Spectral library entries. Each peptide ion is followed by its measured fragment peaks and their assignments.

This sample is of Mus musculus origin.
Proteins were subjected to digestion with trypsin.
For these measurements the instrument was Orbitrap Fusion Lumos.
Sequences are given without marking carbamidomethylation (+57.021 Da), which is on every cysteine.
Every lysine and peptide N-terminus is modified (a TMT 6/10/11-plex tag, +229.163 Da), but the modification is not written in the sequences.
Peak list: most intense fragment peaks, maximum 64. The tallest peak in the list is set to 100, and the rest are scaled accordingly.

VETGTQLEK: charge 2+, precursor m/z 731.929
110.071, 11;
120.081, 9;
148.014, 6;
171.076, 11;
173.149, 4;
175.119, 12;
175.156, 7;
188.159, 10;
212.139, 5;
230.170, 100 "intact tag";
242.113, 4;
248.180, 6;
287.191, 5;
295.037, 5;
301.243, 24 "a1";
308.135, 6;
329.238, 26 "b1";
357.140, 8;
358.265, 4 "y1-18";
376.275, 33 "y1";
386.260, 6;
402.198, 5;
414.162, 7;
430.286, 7 "a2";
458.280, 28 "b2";
473.291, 6;
505.317, 12 "y2";
530.313, 18;
531.259, 8;
559.328, 10 "b3";
588.282, 10;
616.349, 6 "b4";
618.402, 12 "y3";
624.309, 4;
649.386, 20;
677.381, 31;
684.341, 35;
689.400, 4 "a5";
699.389, 4 "b5-18";
707.356, 4;
709.915, 6;
717.397, 8 "b5";
722.925, 8 "parent-18^2";
734.425, 6;
735.351, 5;
746.460, 10 "y4";
815.741, 5;
817.460, 4 "a6";
827.446, 7 "b6-18";
845.453, 21 "b6";
904.529, 9 "y6";
958.538, 11 "b7";
991.469, 42;
1005.574, 17 "y7";
1033.514, 11;
1087.581, 18 "b8";
1090.532, 14;
1105.592, 4;
1134.617, 20 "y8";
1175.626, 4;
1233.685, 14;
1286.710, 4;
1304.723, 38;
1308.725, 4
Probability correct: 99%

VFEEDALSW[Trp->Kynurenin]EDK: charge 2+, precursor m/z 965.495
104.219, 4;
109.073, 3;
110.073, 4;
119.838, 4;
139.894, 4;
143.878, 4;
148.018, 25;
150.668, 4;
158.176, 5;
160.711, 5;
175.118, 5;
175.156, 12;
185.474, 5;
187.021, 5;
188.159, 12;
190.224, 6;
190.588, 4;
192.733, 5;
207.048, 6;
228.185, 5;
229.520, 6;
230.170, 100 "intact tag";
277.117, 6 "int. FE";
294.230, 7;
301.243, 27 "a1";
329.238, 39 "b1";
355.170, 6;
376.275, 48 "y1";
406.327, 6;
448.311, 9 "a2";
476.306, 18 "b2";
491.302, 11 "y2";
603.920, 6;
605.349, 12 "b3";
620.344, 10 "y3";
740.109, 6;
771.485, 6;
793.392, 12 "y4-17";
849.418, 60 "b5";
897.451, 15 "y5";
920.456, 22 "b6";
1005.541, 7 "a7";
1010.532, 10 "y6";
1033.539, 11 "b7";
1081.572, 17 "y7";
1120.575, 10 "b8";
1196.596, 8 "y8";
1220.518, 6;
1258.428, 7;
1601.755, 11 "y11";
1773.850, 11
Probability correct: 90%